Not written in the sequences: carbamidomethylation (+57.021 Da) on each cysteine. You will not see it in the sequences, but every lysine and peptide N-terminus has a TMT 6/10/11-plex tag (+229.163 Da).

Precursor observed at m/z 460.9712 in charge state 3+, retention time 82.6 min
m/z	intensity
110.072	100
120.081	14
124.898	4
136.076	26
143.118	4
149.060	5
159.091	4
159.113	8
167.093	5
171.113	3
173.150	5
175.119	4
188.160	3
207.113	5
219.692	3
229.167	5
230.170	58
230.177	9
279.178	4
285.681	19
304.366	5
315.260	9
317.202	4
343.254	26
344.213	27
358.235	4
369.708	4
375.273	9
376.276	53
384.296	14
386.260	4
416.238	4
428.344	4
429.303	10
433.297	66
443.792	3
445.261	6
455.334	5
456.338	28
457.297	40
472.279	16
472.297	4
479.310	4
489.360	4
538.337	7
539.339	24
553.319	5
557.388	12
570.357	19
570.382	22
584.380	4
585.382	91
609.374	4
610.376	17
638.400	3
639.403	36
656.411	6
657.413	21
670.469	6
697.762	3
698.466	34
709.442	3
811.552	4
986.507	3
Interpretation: LIELIHGK
Confidence: 0.99
Alternatives: none found
Modifications: only the fixed ones | Formula: C59[13C]8H115N13[15N]2O15 | Error: +0.8 ppm | Matched intensity: 55% | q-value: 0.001 | Source protein: Probable helicase senataxin (SETX, Q7Z333) | Protein's organism: Homo sapiens
Interpreted peaks: 376.28: y(1)+, 433.30: y(2)+, 570.36: y(3)+, 285.68: y(3)++, 343.25: b(1)+, 456.34: b(2)+, 585.38: b(3)+, 698.47: b(4)+, 811.55: b(5)+, 315.26: a(1)+, 428.34: a(2)+, 557.39: a(3)+, 670.47: a(4)+, 110.07: imm(H), 230.17: cleaved tag

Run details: Sample source (organism): Homo sapiens. Sample conditions: run type: fraction series; material: cells; fraction: 7. Digestion protease: trypsin. Note that the data were acquired on Q Exactive HF with HCD fragmentation.